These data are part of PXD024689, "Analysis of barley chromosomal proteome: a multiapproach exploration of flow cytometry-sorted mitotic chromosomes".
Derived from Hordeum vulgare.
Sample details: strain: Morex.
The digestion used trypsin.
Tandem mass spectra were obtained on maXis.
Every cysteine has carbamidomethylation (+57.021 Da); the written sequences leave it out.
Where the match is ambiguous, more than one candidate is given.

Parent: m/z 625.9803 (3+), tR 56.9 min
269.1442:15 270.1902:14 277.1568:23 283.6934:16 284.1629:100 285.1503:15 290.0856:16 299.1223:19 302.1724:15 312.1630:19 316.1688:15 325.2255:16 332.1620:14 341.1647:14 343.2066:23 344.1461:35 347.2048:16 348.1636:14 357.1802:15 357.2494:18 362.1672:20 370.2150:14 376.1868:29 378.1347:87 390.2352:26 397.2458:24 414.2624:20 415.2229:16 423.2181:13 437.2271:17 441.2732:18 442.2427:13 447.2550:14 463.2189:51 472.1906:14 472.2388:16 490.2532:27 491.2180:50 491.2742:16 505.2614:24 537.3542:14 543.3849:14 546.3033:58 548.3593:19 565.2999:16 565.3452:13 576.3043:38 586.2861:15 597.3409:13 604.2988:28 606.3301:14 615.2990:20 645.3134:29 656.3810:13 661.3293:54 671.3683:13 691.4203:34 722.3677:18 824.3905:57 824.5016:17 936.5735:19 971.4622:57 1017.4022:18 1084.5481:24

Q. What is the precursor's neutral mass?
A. Evaluating 3 × (m/z − 1.00728) gives 1874.919 Da.

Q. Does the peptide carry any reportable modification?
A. No modifications to list.

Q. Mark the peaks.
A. b3-H2O 284.1629, b3 302.1724, internal LDD 344.1461, internal DFI 376.1868, b4-H2O 397.2458, internal LDDF 491.2180, y4 546.3033, b6 645.3134, y5 661.3293, y6 824.3905, y7 971.4622, y8 1084.5481

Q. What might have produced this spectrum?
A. TSILDDFIFYDNREK (confidence 99%)

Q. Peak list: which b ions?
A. b3 and b6.

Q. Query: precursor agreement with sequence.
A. Taking 625.9756 as the calculated m/z, the error equals +7.5 ppm.

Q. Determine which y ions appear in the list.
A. y4, y5, y6, y7 and y8.

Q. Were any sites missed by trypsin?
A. It contains 1, located after R13.